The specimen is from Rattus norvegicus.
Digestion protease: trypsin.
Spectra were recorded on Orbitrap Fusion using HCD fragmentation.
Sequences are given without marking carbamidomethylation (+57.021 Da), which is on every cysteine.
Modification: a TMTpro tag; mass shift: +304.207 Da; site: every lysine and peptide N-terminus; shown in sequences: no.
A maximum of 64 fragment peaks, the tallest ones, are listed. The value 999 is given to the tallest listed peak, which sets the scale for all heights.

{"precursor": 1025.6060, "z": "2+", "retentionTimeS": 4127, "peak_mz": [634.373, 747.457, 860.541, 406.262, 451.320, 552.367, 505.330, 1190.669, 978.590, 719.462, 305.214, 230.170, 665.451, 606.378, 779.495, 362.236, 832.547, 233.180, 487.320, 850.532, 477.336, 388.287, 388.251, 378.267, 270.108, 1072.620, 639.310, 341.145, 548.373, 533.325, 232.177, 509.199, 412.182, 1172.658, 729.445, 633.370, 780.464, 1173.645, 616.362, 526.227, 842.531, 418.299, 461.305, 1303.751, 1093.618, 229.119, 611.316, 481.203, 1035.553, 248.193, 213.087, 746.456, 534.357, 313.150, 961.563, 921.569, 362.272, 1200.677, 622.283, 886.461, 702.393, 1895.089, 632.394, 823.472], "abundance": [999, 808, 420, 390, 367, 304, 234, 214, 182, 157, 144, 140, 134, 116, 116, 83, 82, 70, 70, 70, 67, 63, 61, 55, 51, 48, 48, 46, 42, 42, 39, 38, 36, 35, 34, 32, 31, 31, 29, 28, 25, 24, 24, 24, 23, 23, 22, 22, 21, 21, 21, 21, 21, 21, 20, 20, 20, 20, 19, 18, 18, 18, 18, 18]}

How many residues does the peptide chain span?
Residue count: 14.

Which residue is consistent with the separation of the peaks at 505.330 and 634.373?
The interval measures 129.043 and matches glutamate (E), residue mass 129.043.

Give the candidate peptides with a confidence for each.
TVELLPDGAANLTK [firm, 99%]

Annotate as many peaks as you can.
internal PD 213.087, internal VE 229.119, internal PDG 270.108, whole tag 305.214, internal PDGA 341.145, a1 378.267, b1 406.262, internal PDGAA 412.182, y1 451.320, a2 477.336, b2-H2O 487.320, b2 505.330, internal PDGAAN 526.227, y2-H2O 534.357, y2 552.367, a3 606.378, b3-H2O 616.362, b3 634.373, y3 665.451, a4 719.462, b4-H2O 729.445, b4 747.457, y4 779.495, a5 832.547, b5-H2O 842.531, y5 850.532, b5 860.541, y6 921.569, y7-NH3 961.563, y7 978.590, b7 1072.620, y8 1093.618, y9-H2O 1172.658, y9-NH3 1173.645, y9 1190.669, b9 1200.677, y10 1303.751

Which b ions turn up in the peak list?
b1, b2, b3, b4, b5, b7 and b9.

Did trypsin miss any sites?
Zero.

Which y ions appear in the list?
y1, y2, y3, y4, y5, y6, y7, y8, y9 and y10.

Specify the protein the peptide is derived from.
Coiled-coil domain-containing protein 22 (Ccdc22, P86182), residues 389 to 402.